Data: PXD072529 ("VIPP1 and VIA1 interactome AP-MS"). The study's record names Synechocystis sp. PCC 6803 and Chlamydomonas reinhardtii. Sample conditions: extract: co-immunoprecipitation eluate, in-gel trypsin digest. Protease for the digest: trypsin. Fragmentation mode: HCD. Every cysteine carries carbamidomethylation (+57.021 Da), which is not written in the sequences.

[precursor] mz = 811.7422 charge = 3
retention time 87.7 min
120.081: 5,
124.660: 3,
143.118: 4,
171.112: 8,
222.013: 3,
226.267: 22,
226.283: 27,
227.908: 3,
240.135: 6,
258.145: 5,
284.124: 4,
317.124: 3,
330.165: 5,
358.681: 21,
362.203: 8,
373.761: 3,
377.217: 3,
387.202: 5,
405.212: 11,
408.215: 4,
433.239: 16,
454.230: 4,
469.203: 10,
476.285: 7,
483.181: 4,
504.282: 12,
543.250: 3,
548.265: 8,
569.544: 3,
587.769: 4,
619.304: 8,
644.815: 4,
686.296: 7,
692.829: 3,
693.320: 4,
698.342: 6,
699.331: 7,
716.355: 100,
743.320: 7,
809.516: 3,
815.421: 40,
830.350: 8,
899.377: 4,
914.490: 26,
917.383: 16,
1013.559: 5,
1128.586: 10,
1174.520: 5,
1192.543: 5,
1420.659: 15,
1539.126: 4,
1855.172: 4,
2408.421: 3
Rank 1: VASFVSSGPDGSTLDVVVPADANTK
Match probability: 99%
Modifications: none
Molecular formula: C105H169N27O39
Calculated monoisotopic mass: 2432.2071 Da
Mass error: -1.0 ppm
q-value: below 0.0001
Protein match: Uncharacterized protein (CHLRE_09g415550v5, A8J4Z4)
Residues: 392-416
Order taken from the database: V1-A2, S6-T13, N23-K25
Fragment matches: 120.081 (Imm-F); 143.118 (a2); 171.112 (b2); 240.135 (b3-H2O); 258.145 (b3); 284.124 (internal PAD); 330.165 (internal TLD); 358.681 (y7++); 362.203 (y3); 377.217 (a4); 387.202 (b4-H2O); 405.212 (b4); 408.215 (y8++); 433.239 (y4); 469.203 (internal PADAN); 476.285 (a5); 504.282 (b5); 548.265 (y5); 619.304 (y6); 698.342 (y7-H2O); 699.331 (y7-NH3); 716.355 (y7); 815.421 (y8); 914.490 (y9); 1013.559 (y10); 1128.586 (y11); 1192.543 (b13); 1420.659 (b15)